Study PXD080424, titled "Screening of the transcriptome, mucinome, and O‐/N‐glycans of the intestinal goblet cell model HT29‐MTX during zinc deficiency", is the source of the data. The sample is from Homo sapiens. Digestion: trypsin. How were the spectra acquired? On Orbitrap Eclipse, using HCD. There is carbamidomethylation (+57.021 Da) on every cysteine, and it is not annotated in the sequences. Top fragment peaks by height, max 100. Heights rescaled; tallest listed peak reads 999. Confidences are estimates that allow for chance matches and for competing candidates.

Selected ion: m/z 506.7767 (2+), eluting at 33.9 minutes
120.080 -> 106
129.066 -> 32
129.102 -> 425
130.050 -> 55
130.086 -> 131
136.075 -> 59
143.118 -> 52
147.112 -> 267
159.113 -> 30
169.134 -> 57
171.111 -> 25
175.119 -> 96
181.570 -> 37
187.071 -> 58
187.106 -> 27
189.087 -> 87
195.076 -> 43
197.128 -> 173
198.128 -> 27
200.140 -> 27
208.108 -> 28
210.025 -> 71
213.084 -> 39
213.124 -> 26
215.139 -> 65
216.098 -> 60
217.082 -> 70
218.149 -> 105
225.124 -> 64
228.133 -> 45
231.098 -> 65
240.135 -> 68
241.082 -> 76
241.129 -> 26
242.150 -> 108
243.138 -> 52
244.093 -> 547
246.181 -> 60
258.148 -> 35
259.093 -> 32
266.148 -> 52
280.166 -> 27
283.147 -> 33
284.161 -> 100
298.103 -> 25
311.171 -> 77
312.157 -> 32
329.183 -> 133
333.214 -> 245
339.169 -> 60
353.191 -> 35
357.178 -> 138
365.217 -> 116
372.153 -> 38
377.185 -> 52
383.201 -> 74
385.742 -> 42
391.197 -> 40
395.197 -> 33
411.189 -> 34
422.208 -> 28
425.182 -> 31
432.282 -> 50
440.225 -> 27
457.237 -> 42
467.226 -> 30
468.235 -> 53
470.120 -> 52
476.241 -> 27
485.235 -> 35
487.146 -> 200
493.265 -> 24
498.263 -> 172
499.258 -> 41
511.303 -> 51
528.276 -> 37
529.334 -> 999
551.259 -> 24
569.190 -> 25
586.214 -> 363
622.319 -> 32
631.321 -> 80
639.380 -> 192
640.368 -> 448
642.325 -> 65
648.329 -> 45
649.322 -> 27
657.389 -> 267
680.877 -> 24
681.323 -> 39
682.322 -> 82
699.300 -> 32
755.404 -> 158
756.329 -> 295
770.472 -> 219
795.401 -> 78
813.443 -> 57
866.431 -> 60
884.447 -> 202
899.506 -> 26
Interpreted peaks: 147.11 -> y1 +K, 218.15 -> y2 +A, 365.22 -> y3 +F, 528.28 -> y4 +Y, 642.33 -> y5 +N, 755.40 -> y6 +L, 884.45 -> y7 +E, 258.15 -> b2 +KE, 243.14 -> b4++ +LN, 648.33 -> b5 +Y, 795.40 -> b6 +F, 866.43 -> b7 +A, 129.10 -> y1-H2O, 130.09 -> y1-NH3, 200.14 -> y2-H2O, 240.14 -> b2-H2O, 498.26 -> parent-NH3++, 120.08 -> immonium F, 136.08 -> immonium Y
Match: KELNYFAK 99%
Calculated mass: 1011.5389 Da; Intensity explained: 23%; Bond coverage: 7 of 7; From protein: Phosphoglycerate kinase 1 (PGK1, P00558); Residues: 192-199; Taxon: Homo sapiens; Order not fixed by the main ion series: none
Apparently also in the isolation window: GGEIQPVSVK/2 at m/z 507.28, with 244.09 -> b3, 246.18 -> y2, 333.21 -> y3, 357.18 -> b4, 432.28 -> y4, 485.24 -> b5, 529.33 -> y5, 657.39 -> y6, 770.47 -> y7